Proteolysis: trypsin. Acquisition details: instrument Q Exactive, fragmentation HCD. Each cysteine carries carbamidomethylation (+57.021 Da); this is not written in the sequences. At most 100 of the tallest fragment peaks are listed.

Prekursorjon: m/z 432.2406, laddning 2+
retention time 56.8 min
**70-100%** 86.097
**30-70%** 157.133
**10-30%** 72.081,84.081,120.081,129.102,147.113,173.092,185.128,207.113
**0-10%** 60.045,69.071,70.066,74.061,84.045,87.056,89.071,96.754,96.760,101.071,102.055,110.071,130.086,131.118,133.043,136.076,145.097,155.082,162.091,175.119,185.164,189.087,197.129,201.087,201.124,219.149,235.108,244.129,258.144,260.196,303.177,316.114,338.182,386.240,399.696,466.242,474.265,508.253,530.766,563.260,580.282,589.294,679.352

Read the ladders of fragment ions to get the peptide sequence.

The precursor, m/z 432.2406 with charge state 2+, has neutral mass 862.467 Da.

The y ions, taken from the C-terminus, build up from water plus a proton (19.018):
y1 175.119: +156.101 = R
y2 338.182: +163.063 = Y
y3 466.242: +128.060 = Q
y4 580.282: +114.040 = N
y5 679.352: +99.070 = V
Step from the final y ion to the whole peptide (MH+): 184.12 = maybe A + L/I; order not shown

These singly charged ions give only part of the sequence: (184.12 Da)VNQYR.

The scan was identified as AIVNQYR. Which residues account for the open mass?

Gap 184.12 -> AI (184.121)
Whole peptide: calculated 862.466 Da, measured 862.467.

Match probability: 0.98
Peaks accounted for:
86.097 imm L/I
157.133 a2
72.081 imm V
185.128 b2
175.119 y1
679.352 y5
580.282 y4
136.076 imm Y
466.242 y3
84.045 imm Q-NH3
101.071 imm Q
87.056 imm N
338.182 y2
563.260 y4-NH3